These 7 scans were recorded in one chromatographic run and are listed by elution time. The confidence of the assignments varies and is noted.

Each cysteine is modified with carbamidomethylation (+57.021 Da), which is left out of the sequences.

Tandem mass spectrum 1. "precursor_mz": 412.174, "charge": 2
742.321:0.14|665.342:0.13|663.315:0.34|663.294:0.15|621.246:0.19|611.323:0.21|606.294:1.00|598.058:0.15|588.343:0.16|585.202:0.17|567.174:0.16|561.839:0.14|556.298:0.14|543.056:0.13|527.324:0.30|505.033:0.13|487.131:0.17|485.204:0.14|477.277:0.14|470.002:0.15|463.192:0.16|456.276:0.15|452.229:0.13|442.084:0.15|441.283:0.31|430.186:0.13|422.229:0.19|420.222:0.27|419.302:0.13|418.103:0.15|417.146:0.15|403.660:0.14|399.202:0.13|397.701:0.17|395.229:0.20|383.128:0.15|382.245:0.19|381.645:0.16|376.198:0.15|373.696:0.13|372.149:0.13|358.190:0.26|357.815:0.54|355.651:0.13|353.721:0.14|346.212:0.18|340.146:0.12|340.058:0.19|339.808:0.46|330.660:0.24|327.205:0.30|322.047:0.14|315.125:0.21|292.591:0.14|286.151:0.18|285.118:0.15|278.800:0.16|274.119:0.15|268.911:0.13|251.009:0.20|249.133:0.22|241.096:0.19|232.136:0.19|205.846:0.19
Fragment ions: y3 +WSK = 420.222, y5 +AD = 606.294, y6 +G = 663.315, precursor-NH3^2+ = 403.660
First choice: CGADWSK
Match probability: 90%
Modified residues: only the fixed ones
Taxon: Caulobacter vibrioides
Residues whose order the peaks leave open: A3-D4, W5-K7

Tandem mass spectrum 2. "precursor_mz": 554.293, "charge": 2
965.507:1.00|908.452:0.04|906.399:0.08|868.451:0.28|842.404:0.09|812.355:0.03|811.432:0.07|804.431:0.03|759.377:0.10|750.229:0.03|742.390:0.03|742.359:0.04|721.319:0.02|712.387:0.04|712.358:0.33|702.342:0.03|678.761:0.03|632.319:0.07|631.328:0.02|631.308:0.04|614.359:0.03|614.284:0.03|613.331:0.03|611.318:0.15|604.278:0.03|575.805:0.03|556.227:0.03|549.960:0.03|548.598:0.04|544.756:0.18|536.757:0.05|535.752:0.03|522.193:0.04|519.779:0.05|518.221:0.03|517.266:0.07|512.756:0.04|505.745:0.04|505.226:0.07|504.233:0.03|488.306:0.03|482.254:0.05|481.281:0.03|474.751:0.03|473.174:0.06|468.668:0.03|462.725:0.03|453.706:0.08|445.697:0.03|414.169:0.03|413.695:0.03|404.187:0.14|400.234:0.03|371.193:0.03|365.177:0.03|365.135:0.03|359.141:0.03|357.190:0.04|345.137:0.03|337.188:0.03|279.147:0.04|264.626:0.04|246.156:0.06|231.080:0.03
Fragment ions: y2 +AR = 246.156, y5 +TTY = 611.318, y6 +T = 712.358, y7 +V = 811.432, y8 +G = 868.451, y9 +P = 965.507, b4-H2O = 279.147
First choice: AAPGVTTTYAR
Match probability: 99%
Modified residues: none
Taxon: Caulobacter vibrioides
Residues whose order the peaks leave open: T7-Y9, A10-R11

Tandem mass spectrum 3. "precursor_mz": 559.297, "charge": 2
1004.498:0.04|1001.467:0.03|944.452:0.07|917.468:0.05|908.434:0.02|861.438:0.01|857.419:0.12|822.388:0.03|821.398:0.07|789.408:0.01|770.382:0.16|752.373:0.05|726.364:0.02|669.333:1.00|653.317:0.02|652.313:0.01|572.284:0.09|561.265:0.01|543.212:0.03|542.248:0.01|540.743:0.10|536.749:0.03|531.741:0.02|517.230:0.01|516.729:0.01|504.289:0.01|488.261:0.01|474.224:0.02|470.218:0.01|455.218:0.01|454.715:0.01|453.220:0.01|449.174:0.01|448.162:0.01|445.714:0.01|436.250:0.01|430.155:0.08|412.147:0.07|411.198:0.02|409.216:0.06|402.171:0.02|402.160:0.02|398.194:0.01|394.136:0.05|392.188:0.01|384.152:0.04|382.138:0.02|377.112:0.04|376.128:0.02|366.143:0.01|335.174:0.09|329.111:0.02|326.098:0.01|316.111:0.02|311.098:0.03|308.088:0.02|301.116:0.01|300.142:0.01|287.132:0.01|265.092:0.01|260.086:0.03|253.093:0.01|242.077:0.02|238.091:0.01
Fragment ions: y8 = 789.408, y10 +GA = 917.468, y11 +S = 1004.498
First choice: LSGAGDLAQTGK
Match probability: 90%
Modified residues: none
Taxon: Caulobacter vibrioides
Residues whose order the peaks leave open: G3-A4, G5-K12

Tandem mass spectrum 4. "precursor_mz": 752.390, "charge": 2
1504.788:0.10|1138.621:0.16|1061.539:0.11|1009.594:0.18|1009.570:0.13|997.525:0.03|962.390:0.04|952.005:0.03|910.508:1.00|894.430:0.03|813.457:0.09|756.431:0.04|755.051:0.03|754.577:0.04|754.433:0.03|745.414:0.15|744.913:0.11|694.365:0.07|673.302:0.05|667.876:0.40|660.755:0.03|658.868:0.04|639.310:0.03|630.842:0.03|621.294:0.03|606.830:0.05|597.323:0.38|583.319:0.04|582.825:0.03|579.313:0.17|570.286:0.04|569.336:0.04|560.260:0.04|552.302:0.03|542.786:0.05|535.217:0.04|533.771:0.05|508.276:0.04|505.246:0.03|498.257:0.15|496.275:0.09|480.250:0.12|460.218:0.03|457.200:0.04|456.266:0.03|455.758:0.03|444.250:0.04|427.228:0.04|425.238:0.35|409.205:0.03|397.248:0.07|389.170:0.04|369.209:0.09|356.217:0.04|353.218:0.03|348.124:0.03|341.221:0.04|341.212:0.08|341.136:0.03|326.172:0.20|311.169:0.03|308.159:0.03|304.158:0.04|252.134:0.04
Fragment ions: y9 = 1061.539, y11^2+ +ES = 639.310, b3 +LIE = 356.217, y9-CH4SO = 997.525, b4-H2O = 425.238
First choice: LIESPNLLNEM(+15.99)SK
Match probability: 90%
Modified residues: oxidation on M11
Taxon: Caulobacter vibrioides
Residues whose order the peaks leave open: P5-K13

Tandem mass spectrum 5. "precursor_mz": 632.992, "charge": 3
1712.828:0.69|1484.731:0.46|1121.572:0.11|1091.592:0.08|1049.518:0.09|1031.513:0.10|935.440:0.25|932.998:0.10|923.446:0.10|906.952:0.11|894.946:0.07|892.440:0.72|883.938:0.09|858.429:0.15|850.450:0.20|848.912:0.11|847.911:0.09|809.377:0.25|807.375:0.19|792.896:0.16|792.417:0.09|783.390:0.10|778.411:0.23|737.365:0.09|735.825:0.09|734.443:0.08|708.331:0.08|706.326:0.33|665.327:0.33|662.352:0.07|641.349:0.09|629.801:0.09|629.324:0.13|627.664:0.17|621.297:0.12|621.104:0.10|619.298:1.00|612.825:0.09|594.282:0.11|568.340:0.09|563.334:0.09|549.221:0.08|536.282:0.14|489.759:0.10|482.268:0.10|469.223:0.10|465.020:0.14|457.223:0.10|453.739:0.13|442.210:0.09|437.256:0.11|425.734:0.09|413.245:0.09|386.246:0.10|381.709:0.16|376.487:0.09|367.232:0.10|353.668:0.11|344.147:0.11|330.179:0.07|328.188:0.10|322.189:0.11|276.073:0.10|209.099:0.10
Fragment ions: y5 = 619.298, y6 +S = 706.326, y6^2+ = 353.668, y7 +T = 807.375, y8 +Q = 935.440, y13 = 1484.731, y15 +EV = 1712.828, y16^2+ +A = 892.440, b4 = 413.245, b6 +DL = 641.349, b7 +H = 778.411, y14-H2O^2+ = 783.390, y15-H2O^2+ = 847.911, y16-NH3^2+ = 883.938, internal-LHA = 322.189, internal-VDL = 328.188, internal-EVD = 344.147
First choice: LAEVDLHAIQTSGNCIR
Match probability: 99%
Modified residues: only the fixed ones
Taxon: Caulobacter vibrioides
Residues whose order the peaks leave open: E3-V4, D5-L6, A8-I9, G13-R17

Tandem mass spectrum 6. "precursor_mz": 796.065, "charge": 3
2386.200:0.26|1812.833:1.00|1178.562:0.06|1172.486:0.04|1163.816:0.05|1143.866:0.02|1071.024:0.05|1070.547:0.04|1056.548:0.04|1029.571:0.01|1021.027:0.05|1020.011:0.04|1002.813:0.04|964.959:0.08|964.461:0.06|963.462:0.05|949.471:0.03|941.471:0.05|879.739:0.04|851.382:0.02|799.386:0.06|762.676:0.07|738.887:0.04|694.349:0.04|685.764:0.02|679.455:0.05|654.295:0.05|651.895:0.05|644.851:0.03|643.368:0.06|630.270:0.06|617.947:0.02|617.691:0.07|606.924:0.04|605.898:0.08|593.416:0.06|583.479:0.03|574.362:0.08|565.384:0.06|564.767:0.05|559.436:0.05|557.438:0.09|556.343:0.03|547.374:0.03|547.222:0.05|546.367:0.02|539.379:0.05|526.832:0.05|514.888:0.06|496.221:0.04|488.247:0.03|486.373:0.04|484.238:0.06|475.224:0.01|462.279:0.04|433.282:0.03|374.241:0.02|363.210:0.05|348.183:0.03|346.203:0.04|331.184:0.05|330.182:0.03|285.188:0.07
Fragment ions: y17 = 1812.833, y18^2+ +L = 963.462, y19^2+ +L = 1020.011, b5 = 574.362, b20^2+ = 1071.024, b3-H2O = 330.182, a5 = 546.367, precursor = 2386.200
First choice: FTVLLPGQTEHVDVTCTGGQAR
Match probability: 60%

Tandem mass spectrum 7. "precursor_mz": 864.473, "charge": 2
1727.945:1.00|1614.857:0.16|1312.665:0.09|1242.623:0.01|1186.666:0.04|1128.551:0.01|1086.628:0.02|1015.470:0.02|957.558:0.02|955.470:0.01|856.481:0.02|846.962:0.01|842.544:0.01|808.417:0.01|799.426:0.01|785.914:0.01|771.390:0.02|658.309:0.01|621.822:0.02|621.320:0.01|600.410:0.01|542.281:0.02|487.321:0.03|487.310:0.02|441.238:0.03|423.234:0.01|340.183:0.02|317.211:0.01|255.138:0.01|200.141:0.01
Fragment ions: y5 = 487.321, y6 +L = 600.410, y8 +EL = 842.544, y9 +D = 957.558, y11 +TQ = 1186.666, y15 = 1614.857, b3 +LPE = 340.183, b4 +T = 441.238, b5 +T = 542.281, b7 +TQ = 771.390, b9 +DE = 1015.470, b10 +L = 1128.551, b12 +LA = 1312.665, y2-H2O = 200.141, y15-NH3^2+ = 799.426, precursor = 1727.945, internal-PETTTQ = 658.309
First choice: LPETTTQDELLAVVAK
Match probability: 99%
Modified residues: none
Taxon: Caulobacter vibrioides
Residues whose order the peaks leave open: P2-E3, T6-Q7, V13-K16

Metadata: The sample was taken from Caulobacter vibrioides NA1000. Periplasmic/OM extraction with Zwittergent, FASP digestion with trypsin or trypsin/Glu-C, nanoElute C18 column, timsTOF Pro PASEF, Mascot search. Sample details: strain: NA1000; medium: PYE. The peptides come from proteins digested with trypsin. Mass spectrometer used: timsTOF Pro.